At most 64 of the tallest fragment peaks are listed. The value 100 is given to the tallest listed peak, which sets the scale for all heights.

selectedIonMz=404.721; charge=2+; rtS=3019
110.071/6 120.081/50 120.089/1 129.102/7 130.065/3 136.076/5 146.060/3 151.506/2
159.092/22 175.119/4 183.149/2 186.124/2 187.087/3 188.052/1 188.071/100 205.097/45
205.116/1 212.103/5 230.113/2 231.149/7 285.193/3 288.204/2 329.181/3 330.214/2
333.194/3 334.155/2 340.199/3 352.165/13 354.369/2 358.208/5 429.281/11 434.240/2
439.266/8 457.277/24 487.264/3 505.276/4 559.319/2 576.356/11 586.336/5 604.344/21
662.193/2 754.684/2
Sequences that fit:
* KGTAVFW - 95%
Formula: C40H57N9O9
Calculated monoisotopic mass: 807.4279 Da
Explained intensity: 56%
Bonds covered: 4 of 6
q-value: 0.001
Measured neutral mass: 807.427 Da
Stretches of unproven order: K1-G2, T3-A4
Explained peaks:
- y1, 205.097
- y2, 352.165
- b2, 186.124
- b4, 358.208
- b5, 457.277
- b6, 604.344
- y1-H2O, 187.087
- y2-H2O, 334.155
- b4-H2O, 340.199
- b5-H2O, 439.266
- b6-H2O, 586.336
- a4, 330.214
- a5, 429.281
- int. GTA-H2O, 212.103
- int. GTA, 230.113
- int. GTAV, 329.181
- immonium F, 120.081
- immonium W, 159.092

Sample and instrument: Organism: Mus musculus. Sample details: material: primary myoblasts; genotype: floxed control (Tnf flox); time: 2 days differentiation; extract: cytoplasmic protein fraction. The peptides come from proteins digested with trypsin. Spectra from Orbitrap Exploris 480, fragmentation method HCD.